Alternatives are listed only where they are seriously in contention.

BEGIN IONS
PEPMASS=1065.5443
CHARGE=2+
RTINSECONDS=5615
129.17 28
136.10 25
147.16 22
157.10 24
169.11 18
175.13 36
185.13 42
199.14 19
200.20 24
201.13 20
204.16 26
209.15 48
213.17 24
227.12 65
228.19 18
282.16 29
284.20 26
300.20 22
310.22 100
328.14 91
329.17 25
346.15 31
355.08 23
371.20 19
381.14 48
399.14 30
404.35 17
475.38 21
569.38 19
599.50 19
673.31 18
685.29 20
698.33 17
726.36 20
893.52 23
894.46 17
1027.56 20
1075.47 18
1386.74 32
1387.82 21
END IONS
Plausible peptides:
* [Acetyl]-TTTPETAPLTQEETIASLGK, 0.90
Backbone bonds with an ion: 8 of 19 | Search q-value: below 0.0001 | Source protein: FeS assembly protein SufB (sufB, A0QWZ9) | Location: 2-21 | Organism: Mycolicibacterium smegmatis | Observed mass: 2129.074 Da | Stretches of unproven order: T1-T3, P4-T6, P8-T10, Q11-I15, S17-L18
Matched peaks: b3-18 328.14, b2-18 227.12, y13 1386.74, b3 346.15, y1-18 129.17, y2 204.16, y3-17 300.20, y1 147.16, y5 475.38, y13+i 1387.82, a10 1027.56, b7-18 726.36, y10 1075.47, b6 673.31, y4 404.35

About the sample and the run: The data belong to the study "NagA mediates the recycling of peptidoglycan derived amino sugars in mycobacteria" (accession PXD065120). The biological material was derived from Mycolicibacterium smegmatis. Recorded for this sample: material: whole cells; medium: Middlebrook 7H9; time: mid-exponential phase (OD600 0.8); genotype: nagA deletion mutant. Peptides were generated by digestion with trypsin. The instrument in this experiment was Orbitrap Fusion. Low-resolution MS/MS; allow 0.5 m/z on fragment masses.